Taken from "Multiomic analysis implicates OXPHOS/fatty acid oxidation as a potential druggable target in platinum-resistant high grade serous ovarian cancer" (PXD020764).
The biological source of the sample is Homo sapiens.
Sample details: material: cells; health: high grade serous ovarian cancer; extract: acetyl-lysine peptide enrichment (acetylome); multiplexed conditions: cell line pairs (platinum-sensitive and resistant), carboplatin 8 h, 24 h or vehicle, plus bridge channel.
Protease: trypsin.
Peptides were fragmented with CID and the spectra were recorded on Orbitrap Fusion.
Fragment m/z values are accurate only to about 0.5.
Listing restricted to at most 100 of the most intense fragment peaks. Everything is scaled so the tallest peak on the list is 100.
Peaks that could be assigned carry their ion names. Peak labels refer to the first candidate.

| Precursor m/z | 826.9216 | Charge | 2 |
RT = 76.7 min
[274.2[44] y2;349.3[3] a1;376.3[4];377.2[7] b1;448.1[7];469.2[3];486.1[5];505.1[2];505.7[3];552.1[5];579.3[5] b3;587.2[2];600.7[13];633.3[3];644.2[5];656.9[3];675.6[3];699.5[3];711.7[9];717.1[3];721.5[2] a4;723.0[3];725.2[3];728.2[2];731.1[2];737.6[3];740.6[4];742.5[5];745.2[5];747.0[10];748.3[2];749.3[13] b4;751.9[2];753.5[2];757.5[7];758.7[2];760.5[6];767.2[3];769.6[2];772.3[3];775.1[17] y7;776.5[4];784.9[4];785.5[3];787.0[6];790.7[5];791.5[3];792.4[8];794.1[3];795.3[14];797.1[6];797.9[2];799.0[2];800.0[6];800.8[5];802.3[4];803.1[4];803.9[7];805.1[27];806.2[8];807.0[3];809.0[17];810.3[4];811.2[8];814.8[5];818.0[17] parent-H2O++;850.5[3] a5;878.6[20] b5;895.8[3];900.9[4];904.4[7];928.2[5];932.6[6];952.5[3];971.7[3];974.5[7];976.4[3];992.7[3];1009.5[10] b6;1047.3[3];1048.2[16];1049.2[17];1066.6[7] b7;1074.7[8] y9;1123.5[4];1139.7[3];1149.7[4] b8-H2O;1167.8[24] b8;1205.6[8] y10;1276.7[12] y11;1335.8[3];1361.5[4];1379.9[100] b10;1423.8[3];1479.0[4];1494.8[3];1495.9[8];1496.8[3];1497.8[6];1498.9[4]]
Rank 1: (tmt)-FAMK(ac)EMGTPDVR [99%]
Monoisotopic mass: 1651.8265 Da; Matched intensity: 42%; Cleavages seen: 9 of 11; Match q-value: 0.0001; Protein's organism: Homo sapiens; Observed mass: 1651.829 Da; Order not shown by the fragments: P9-D10, V11-R12